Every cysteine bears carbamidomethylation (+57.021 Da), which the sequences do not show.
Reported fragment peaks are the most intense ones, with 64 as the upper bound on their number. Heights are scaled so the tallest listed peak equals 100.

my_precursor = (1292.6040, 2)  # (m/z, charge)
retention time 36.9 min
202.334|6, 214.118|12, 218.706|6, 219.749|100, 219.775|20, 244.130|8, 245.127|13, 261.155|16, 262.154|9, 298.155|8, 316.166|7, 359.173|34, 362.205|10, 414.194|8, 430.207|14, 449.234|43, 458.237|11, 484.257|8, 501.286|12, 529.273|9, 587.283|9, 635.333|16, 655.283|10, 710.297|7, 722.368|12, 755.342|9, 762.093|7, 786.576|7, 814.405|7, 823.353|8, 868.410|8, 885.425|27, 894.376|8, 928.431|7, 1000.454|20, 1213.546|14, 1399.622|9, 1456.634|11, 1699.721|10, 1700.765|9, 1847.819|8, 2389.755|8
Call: APFNVENLENGWNVDYSSVSTNK (0.99)
Chemical formula: C113H166N30O40
Calculated mass: 2583.1878 Da
Precursor mass error: +2.2 ppm
Explained intensity: 50%
Bonds covered: 12 of 22
Taxon: Plasmodium falciparum
Annotated peaks:
  244.130 y2-NH3
  261.155 y2
  298.155 b3-H2O
  316.166 b3
  359.173 internal PFN
  362.205 y3
  414.194 internal LENG
  430.207 b4
  449.234 y4
  458.237 internal PFNV
  529.273 b5
  587.283 internal PFNVE
  635.333 y6
  722.368 y7
  755.342 b7-NH3
  868.410 b8-NH3
  885.425 y8
  1000.454 y9
  1213.546 y11
  1399.622 y12

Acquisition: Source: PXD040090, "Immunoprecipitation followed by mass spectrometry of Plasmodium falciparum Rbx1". In terms of species, the sample is from Plasmodium falciparum 3D7. Parasite lysates (NP-40) immunoprecipitated with Myc-Trap beads; eluates stacked on SDS-PAGE, in-gel trypsin digestion; LC-MS/MS on Q Exactive HF with HCD fragmentation. Conditions of this sample: genotype: episomal PfRbx1-myc expression; treatment: Myc-Trap immunoprecipitation; extract: anti-Myc immunoprecipitate eluate. The enzyme used for digestion was trypsin. Acquired on Q Exactive HF with HCD.